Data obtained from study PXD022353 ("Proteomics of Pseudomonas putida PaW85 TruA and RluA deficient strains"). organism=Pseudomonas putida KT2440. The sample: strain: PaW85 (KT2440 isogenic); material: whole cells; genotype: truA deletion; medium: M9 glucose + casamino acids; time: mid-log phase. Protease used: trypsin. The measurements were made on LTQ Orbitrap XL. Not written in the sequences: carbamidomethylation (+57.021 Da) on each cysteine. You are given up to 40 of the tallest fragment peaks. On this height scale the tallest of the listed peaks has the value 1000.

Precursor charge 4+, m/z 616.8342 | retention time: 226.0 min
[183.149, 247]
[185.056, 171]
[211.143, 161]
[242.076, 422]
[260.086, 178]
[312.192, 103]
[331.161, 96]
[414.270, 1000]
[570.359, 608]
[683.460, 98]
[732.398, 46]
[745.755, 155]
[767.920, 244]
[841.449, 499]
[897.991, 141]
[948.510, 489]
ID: DSGVPLTIFAVAMAAQRHPDVIR
Estimated probability: 0.90
Formula: C109H178N32O31S
Monoisotopic mass: 2463.3056 Da
Intensity explained: 58%
Backbone bonds with an ion: 6 of 22
Source protein: Allantoinase (puuE, Q88F13)
Residues: 92-114
Taxon: Pseudomonas putida
Precursor neutral mass: 2463.308 Da
Stretches of unproven order: D1-G3, V4-L6, V11-R23
Identified fragments: 183.149 (PL-CO internal); 185.056 (b2-H2O); 211.143 (PL internal); 242.076 (b3-H2O); 260.086 (b3); 312.192 (PLT internal); 732.398 (y13^2); 767.920 (y14^2); 841.449 (y15^2); 897.991 (y16^2); 948.510 (y17^2)